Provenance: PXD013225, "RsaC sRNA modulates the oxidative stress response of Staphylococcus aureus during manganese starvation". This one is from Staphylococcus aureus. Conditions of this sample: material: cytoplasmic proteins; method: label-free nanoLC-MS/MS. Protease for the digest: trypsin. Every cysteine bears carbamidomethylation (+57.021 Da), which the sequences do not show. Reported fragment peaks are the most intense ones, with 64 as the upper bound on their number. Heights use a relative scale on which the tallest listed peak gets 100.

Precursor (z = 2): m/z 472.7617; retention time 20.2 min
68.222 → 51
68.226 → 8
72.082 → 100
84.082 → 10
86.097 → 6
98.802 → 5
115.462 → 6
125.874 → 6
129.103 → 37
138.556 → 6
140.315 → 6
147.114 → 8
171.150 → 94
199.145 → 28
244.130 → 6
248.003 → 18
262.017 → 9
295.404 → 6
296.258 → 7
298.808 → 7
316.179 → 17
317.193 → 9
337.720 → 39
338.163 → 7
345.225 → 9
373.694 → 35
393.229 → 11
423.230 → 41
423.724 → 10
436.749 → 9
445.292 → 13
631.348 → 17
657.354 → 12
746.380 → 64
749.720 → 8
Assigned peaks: [(317.193, "y3 +AAR"), (445.292, "y4 +K"), (631.348, "y6 +AD"), (316.179, "y6++"), (746.380, "y7 +D"), (373.694, "y7++"), (423.230, "y8++ +V"), (199.145, "b2 +VV"), (171.150, "a2"), (244.130, "internal-DK"), (72.082, "imm(V)"), (84.082, "imm(K-NH3)")]
Potential peptides:
1. VVDADKAAR | high
PTMs: none
Molecular formula: C39H69N13O14
Calculated monoisotopic mass: 943.5087 Da
Bond coverage: 5 of 8
Organism: Staphylococcus aureus
Residues whose order the peaks leave open: A4-D5, A7-R9